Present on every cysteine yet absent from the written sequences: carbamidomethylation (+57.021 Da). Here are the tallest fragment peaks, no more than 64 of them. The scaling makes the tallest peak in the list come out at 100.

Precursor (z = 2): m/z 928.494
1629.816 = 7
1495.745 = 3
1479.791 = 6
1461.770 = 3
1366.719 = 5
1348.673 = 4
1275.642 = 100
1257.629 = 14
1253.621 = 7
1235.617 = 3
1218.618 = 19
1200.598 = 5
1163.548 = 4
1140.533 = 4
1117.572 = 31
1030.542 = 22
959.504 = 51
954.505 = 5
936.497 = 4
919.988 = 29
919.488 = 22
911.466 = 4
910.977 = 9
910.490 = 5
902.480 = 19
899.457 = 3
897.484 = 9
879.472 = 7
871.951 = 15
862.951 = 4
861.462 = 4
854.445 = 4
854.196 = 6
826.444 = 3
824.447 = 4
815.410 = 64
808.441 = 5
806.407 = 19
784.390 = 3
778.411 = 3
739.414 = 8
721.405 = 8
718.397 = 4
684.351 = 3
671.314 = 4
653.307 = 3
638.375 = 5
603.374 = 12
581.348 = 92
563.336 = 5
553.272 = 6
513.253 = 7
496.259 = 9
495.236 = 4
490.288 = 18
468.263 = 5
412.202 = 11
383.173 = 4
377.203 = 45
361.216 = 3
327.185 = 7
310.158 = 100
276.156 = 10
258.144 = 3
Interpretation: ILK[Biotin]GTSAGPSDIITEK [0.90]
Modified residues: biotinylation on K3
Calculated monoisotopic mass: 1854.9761 Da
Explained intensity: 76%
Bonds covered: 13 of 15
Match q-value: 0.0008
Source protein: Insulinase family protein (HNV28_14100, A0A7Y4IHK9)
Order not shown by the fragments: P9-S10, E15-K16
Assignments:
- y2, 276.16
- y3, 377.20
- y4, 490.29
- y5, 603.37
- y6, 718.40
- y8, 902.48
- y9, 959.50
- y10, 1030.54
- y11, 1117.57
- y12, 1218.62
- y13, 1275.64
- y14, 1629.82
- y14++, 815.41
- y15++, 871.95
- b3, 581.35
- b4, 638.38
- b5, 739.41
- b6, 826.44
- b7, 897.48
- b8, 954.51
- b11, 1253.62
- b13, 1479.79
- y2-H2O, 258.14
- y12-H2O, 1200.60
- y13-H2O, 1257.63
- y14-H2O++, 806.41
- y15-H2O++, 862.95
- b3-H2O, 563.34
- b5-H2O, 721.41
- b6-H2O, 808.44
- b7-H2O, 879.47
- b8-H2O, 936.50
- b11-H2O, 1235.62
- b13-H2O, 1461.77
- precursor-H2O++, 919.49
- precursor-NH3++, 919.99
- int K[Biotin]G, 412.20
- int LK[Biotin], 468.26

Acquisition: Species sampled: Myxococcus xanthus. Recorded for this sample: material: cells; treatment: biotin 100 µM and cephalexin 35 µg/ml; time: 4 h; medium: 1% CTT liquid medium; extract: streptavidin enrichment of biotinylated proteins, on-bead tryptic digest. Proteolysis was carried out with trypsin. Acquisition details: instrument Orbitrap Exploris 480, fragmentation HCD.